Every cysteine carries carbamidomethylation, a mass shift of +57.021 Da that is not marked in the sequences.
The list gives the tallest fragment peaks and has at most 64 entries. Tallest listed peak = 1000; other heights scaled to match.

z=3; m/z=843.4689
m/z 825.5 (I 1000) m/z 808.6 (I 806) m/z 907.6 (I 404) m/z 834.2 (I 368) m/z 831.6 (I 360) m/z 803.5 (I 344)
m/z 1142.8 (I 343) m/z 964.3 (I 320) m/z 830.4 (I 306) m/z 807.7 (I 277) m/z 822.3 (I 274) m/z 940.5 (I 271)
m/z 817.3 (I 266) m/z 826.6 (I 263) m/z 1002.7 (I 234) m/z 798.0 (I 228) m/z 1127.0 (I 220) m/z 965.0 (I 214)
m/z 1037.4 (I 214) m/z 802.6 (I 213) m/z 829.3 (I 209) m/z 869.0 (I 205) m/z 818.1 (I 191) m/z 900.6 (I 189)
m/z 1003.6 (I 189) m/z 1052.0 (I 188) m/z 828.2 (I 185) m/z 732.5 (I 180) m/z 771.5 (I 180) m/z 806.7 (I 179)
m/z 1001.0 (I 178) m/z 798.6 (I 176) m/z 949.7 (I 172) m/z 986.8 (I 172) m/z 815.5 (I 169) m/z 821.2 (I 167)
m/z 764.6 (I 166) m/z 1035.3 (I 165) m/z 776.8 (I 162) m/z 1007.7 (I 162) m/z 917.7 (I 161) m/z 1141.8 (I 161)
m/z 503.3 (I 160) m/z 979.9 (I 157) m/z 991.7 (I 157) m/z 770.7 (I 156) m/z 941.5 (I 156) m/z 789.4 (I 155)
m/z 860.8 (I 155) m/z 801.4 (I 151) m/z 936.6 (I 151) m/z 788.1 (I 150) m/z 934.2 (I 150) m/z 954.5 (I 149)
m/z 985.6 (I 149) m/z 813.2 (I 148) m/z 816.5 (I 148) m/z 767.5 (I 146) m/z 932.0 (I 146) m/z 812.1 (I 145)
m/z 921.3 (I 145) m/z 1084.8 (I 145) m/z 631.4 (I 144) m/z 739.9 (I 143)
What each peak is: 503.3 is y4, 631.4 is y5, 732.5 is y6, 803.5 is y7, 829.3 is y15++, 1001.0 is y18++, 771.5 is b7, 949.7 is b18++, 1127.0 is b21++
Suggested sequence: LISDVQDTLVSLLQSLATQNLTR 90%
Calculated monoisotopic mass: 2527.3857 Da | Precursor mass error: -0.3 ppm | Matched intensity: 13% | Cleavages seen: 8 of 22 | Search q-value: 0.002 | Observed mass: 2527.385 Da

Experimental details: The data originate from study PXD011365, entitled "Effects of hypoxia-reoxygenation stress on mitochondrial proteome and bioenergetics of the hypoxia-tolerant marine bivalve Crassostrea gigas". This one is from Magallana gigas. Protease: trypsin. The fragment scans are low resolution (about ±0.5 m/z).